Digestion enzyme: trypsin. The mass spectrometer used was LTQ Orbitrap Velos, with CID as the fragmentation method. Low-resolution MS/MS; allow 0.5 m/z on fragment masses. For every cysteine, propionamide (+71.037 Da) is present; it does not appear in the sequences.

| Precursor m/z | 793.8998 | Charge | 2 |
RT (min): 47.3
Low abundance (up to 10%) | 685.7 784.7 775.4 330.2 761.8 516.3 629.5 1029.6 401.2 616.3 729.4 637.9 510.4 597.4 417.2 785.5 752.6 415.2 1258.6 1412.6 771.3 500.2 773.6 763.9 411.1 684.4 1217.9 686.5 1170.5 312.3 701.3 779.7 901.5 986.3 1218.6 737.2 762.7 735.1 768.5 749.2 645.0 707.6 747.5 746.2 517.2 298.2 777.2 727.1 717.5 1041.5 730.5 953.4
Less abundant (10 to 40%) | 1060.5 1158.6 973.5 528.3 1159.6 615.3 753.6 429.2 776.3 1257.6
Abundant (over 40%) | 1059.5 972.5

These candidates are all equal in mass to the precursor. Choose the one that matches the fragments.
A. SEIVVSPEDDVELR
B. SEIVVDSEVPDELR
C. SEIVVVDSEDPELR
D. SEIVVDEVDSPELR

SEIVVSPEDDVELR, listed as A. Matched b and y ion counts: 15 for A, 12 for B, 11 for C and 12 for D.

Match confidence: confident
Fragment assignments: 1059.5 [y9]; 972.5 [y8]; 1060.5 [y9 isotope]; 1158.6 [y10]; 973.5 [y8 isotope]; 528.3 [b5]; 1159.6 [y10 isotope]; 615.3 [b6]; 429.2 [b4]; 1257.6 [y11]; 685.7 [y12++]; 784.7 [precursor-H2O++]; 330.2 [b3]; 516.3 [y4]; 629.5 [y11++]; 401.2 [a4]; 616.3 [b6 isotope]; 729.4 [y6-NH3]; 510.4 [b5-H2O]; 597.4 [b6-H2O]; 417.2 [y3]; 1258.6 [y11 isotope]; 1412.6 [b13]; 500.2 [a5]; 411.1 [b4-H2O]; 1170.5 [b11]; 312.3 [b3-H2O]; 746.2 [y6]; 517.2 [y4 isotope]; 1041.5 [y9-H2O]; 730.5 [y6-NH3 isotope]